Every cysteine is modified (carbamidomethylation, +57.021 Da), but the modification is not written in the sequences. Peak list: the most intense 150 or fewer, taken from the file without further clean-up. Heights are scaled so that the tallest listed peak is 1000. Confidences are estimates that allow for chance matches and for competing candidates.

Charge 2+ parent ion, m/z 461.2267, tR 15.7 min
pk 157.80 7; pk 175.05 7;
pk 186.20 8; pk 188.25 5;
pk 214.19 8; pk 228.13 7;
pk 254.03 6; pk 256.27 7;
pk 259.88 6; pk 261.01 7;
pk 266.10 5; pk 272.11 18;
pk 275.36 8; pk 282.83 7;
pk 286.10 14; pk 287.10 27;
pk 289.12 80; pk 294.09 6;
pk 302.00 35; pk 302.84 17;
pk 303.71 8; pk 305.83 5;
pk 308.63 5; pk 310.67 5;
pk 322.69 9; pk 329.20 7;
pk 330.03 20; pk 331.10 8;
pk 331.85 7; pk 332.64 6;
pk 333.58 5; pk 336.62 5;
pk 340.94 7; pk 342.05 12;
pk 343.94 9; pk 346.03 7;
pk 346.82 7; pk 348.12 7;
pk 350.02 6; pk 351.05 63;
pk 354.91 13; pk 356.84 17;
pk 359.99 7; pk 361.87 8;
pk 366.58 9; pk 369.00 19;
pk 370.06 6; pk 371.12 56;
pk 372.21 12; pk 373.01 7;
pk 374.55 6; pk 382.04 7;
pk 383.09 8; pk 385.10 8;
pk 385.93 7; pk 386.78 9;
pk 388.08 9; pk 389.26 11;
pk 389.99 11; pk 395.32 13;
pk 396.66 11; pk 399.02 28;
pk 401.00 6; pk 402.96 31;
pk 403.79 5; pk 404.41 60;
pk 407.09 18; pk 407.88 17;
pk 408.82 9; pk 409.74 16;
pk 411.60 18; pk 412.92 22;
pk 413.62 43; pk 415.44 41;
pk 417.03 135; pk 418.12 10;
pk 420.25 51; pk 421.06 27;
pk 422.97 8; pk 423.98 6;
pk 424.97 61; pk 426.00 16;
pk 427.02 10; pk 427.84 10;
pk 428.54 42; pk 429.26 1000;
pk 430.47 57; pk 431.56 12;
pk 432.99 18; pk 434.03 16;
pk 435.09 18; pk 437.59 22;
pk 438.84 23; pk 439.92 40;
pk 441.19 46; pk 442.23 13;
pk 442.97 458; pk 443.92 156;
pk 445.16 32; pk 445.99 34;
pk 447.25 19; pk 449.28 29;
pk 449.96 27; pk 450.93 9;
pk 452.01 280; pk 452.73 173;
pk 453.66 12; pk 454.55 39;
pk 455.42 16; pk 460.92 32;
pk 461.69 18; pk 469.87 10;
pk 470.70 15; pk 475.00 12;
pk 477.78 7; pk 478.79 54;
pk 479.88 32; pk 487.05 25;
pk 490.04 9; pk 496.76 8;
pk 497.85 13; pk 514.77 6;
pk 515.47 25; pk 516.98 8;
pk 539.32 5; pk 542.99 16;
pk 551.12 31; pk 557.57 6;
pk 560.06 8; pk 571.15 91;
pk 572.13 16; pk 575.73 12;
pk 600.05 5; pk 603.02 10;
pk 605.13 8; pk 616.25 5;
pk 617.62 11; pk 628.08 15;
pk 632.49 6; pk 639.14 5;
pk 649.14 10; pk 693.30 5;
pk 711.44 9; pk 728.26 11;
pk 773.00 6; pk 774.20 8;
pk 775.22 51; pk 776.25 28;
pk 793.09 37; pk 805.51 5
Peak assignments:
| m/z | ion |
|---|---|
| 351.05 | y3 |
| 371.12 | b3 |
| 372.21 | b3 isotope |
| 452.01 | p-H2O^2 |
| 551.12 | y5 |
| 571.15 | b5 |
| 572.13 | b5 isotope |
| 775.22 | b7 |
| 776.25 | b7 isotope |
Hits:
1. RVDAEGM(ox)K [highly likely, 95%]
Formula: C36H64N12O14S; Monoisotopic mass: 920.4386 Da; Error: +0.3 ppm; Explained intensity: 13%; Bonds covered: 3 of 7; From protein: Adenylosuccinate lyase (purB, P0AB89); Residues: 413-420; Taxon: Escherichia coli; Stretches of unproven order: R1-D3, A4-E5, G6-M7

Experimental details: Sample origin: Escherichia coli. Sample details: method: C18 nanoLC, Orbitrap Fusion Lumos, positive mode, DDA CID. Proteins were proteolysed with trypsin. Method used for fragmentation: CID. Fragment masses are of low resolution, good to about 0.5 m/z.